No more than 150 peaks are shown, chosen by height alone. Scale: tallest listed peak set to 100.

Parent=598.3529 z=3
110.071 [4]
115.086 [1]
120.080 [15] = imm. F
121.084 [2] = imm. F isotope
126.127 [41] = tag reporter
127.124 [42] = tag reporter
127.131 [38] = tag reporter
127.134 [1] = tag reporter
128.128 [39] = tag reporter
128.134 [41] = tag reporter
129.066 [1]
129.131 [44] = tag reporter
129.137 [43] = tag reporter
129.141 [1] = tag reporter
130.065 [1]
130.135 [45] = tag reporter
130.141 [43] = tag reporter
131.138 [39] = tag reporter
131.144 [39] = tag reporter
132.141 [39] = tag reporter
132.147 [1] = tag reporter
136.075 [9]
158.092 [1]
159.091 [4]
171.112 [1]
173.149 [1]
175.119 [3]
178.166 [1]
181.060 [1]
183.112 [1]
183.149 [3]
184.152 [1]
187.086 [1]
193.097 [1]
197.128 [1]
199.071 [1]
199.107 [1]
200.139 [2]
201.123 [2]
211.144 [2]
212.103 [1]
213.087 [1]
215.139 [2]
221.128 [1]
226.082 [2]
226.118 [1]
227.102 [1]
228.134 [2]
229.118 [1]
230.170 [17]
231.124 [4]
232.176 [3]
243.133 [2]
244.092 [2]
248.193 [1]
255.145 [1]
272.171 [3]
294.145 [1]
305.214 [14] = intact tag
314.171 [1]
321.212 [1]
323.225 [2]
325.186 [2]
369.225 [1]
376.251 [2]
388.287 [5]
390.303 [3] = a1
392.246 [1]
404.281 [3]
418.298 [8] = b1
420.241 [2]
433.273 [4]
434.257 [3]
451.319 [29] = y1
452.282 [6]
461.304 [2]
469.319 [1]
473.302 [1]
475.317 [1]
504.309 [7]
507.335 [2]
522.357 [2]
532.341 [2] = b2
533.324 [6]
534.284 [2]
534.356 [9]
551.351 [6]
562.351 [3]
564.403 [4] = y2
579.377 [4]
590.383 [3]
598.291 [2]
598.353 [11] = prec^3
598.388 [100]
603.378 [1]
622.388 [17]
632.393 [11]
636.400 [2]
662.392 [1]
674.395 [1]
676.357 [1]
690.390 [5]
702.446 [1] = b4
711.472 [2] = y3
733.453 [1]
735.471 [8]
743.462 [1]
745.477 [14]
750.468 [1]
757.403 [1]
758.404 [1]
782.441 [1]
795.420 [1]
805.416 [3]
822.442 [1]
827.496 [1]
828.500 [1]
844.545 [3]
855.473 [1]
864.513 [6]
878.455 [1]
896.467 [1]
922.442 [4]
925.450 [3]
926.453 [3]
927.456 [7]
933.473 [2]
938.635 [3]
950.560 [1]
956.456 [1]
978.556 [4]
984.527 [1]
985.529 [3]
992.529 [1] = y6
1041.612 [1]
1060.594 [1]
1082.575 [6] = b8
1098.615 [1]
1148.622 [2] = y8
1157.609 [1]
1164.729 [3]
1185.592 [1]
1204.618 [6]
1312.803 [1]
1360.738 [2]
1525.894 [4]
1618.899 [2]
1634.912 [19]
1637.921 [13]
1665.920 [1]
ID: [+304.2071]-LNLGVSGDFIK[+304.2071], carrying a sodium ion in place of a proton (+21.982 Da) at an undetermined site 0.90
From protein: Protein YIPF4 (Yipf4, Q8C407); Taxon: Mus musculus

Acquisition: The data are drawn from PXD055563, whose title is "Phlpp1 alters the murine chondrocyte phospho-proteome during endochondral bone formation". Material from Mus musculus was analysed. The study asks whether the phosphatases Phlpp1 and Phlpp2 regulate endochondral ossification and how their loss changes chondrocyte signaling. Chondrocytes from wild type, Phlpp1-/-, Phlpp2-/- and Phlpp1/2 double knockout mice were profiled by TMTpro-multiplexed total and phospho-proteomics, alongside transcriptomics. Sample conditions: material: chondrocytes; extract: total protein (unenriched); fraction: 04. For digestion, trypsin was used. The measurements were made on Orbitrap Fusion Lumos.